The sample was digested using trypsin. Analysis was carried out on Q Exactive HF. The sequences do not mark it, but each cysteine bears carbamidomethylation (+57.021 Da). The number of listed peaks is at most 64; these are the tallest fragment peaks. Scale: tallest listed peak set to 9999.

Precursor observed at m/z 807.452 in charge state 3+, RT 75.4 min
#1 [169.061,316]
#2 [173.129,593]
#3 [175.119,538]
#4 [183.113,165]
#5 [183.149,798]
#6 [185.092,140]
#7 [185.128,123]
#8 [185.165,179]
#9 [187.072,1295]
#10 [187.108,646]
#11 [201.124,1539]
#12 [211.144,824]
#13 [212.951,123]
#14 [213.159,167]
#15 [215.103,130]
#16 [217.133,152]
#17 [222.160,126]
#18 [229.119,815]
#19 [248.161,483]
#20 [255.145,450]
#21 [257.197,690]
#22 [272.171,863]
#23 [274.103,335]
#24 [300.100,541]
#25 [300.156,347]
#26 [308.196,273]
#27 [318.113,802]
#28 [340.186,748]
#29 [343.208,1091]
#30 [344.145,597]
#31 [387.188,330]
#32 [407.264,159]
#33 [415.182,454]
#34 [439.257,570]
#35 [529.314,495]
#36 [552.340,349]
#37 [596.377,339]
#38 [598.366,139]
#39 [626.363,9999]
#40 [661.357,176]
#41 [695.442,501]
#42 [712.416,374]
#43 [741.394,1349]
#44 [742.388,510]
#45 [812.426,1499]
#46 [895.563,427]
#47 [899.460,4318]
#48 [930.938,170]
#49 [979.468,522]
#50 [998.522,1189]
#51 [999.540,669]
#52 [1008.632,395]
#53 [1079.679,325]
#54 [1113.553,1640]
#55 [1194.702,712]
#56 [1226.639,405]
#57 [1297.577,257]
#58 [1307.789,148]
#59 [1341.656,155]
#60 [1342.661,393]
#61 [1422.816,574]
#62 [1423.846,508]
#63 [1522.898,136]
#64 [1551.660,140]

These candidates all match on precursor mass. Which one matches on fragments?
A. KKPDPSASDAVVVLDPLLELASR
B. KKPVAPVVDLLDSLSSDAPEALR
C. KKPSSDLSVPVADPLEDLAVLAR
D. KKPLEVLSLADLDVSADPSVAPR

Best fit: D
Number of matched b and y ions: 4 for A, 2 for B, 2 for C and 21 for D.

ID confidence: 99%
Labelled peaks:
- LS-CO internal, 173.129
- y1, 175.119
- LS-H2O internal, 183.113
- PL-CO internal, 183.149
- PS internal, 185.092
- LA internal, 185.128
- VL-CO internal, 185.165
- AD internal, 187.072
- VS internal, 187.108
- LS internal, 201.124
- PL internal, 211.144
- VL internal, 213.159
- DV internal, 215.103
- EV internal, 229.119
- y2-NH3, 255.145
- b2, 257.197
- y2, 272.171
- SAD internal, 274.103
- LAD internal, 300.156
- PLE internal, 340.186
- y3, 343.208
- DLD internal, 344.145
- SLAD internal, 387.188
- ADLD internal, 415.182
- PLEV internal, 439.257
- y5, 529.314
- PLEVL internal, 552.340
- b5, 596.377
- y6, 626.363
- b6, 695.442
- y7, 741.394
- y8, 812.426
- b8, 895.563
- y9, 899.460
- y10, 998.522
- b9, 1008.632
- b10, 1079.679
- y11, 1113.553
- b11, 1194.702
- y12, 1226.639
- b12, 1307.789
- y13, 1341.656
- b13, 1422.816